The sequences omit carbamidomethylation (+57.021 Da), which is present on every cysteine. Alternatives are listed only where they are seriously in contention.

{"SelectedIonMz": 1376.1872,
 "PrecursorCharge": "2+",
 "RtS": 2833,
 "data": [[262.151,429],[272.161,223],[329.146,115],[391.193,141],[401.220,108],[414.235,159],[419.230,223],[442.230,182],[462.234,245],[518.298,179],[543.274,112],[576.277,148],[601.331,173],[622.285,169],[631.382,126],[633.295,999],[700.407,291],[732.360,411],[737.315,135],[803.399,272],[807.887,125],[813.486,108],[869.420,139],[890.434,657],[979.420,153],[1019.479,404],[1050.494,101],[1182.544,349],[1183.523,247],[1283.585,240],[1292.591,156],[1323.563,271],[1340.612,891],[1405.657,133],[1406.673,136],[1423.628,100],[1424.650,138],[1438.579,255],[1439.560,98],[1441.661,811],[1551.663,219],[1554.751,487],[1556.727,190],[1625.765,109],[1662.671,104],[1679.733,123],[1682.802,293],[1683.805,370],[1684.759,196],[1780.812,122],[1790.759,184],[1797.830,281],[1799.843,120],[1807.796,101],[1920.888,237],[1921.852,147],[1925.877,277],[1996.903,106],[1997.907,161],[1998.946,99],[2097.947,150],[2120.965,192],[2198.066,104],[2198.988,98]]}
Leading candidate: TAVFVLSILQQLDTNENQDMQDTK - 99%
Mods: none | Theoretical neutral mass: 2750.3433 Da | Error: +6.0 ppm | Explained intensity: 23% | Bonds covered: 13 of 23 | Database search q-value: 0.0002 | Neutral mass: 2750.360 Da
Peak labels:
700.407 → b7-H2O
1323.563 → y11
1438.579 → y12
1920.888 → y16
272.161 → b3
419.230 → b4
1551.663 → y13
2120.965 → y18
1790.759 → y15-NH3
518.298 → b5
622.285 → y5
979.420 → y8
737.315 → y6
631.382 → b6
1679.733 → y14
813.486 → b8-H2O
401.220 → b4-H2O
1662.671 → y14-NH3
1807.796 → y15

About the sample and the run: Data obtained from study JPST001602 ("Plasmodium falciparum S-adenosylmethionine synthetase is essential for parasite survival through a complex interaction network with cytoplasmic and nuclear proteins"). Proteins were proteolysed with trypsin. Precursor fragmentation: HCD.